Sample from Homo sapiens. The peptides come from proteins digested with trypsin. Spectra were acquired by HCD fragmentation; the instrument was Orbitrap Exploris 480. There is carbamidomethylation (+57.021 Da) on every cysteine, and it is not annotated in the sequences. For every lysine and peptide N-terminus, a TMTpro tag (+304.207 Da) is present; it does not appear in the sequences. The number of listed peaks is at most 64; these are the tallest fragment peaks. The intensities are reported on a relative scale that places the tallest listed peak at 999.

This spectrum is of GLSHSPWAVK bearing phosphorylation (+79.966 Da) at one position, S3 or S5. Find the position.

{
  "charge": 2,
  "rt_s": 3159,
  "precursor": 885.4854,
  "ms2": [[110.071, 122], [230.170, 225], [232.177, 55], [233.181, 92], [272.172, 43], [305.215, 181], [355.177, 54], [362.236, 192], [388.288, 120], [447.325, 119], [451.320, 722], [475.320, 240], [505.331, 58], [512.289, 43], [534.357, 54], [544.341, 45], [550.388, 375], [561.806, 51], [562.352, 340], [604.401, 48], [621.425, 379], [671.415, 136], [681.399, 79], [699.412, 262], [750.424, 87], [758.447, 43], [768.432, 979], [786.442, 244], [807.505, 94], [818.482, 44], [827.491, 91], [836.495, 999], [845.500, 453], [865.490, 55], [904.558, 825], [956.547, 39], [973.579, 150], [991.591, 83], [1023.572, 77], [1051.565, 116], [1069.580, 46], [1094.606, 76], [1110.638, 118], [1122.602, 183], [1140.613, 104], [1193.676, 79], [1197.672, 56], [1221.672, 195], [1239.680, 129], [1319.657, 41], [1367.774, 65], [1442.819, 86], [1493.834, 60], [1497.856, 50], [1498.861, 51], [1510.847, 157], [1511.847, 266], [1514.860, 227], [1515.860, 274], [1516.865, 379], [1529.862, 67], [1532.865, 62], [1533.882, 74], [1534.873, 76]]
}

Result: site S5, GLSHS[Phospho]PWAVK. A fit to b3 at 562.352 and b4 at 699.412 is obtained with S5 and not with S3.

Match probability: 99%
Identified fragments:
m/z 451.320: y1
m/z 550.388: y2
m/z 621.425: y3
m/z 807.505: y4
m/z 904.558: y5
m/z 362.236: b1
m/z 475.320: b2
m/z 562.352: b3
m/z 699.412: b4
m/z 1319.657: b9
m/z 604.401: y3-NH3
m/z 973.579: y6-H3PO4
m/z 1110.638: y7-H3PO4
m/z 1197.672: y8-H3PO4
m/z 544.341: b3-H2O
m/z 681.399: b4-H2O
m/z 768.432: b5-H3PO4
m/z 865.490: b6-H3PO4
m/z 1051.565: b7-H3PO4
m/z 1122.602: b8-H3PO4
m/z 561.806: b8-H3PO4^2+
m/z 1221.672: b9-H3PO4
m/z 447.325: a2
m/z 534.357: a3
m/z 671.415: a4
m/z 836.495: prec-H3PO4^2+
m/z 355.177: PWA internal
m/z 110.071: immonium H
m/z 305.215: intact tag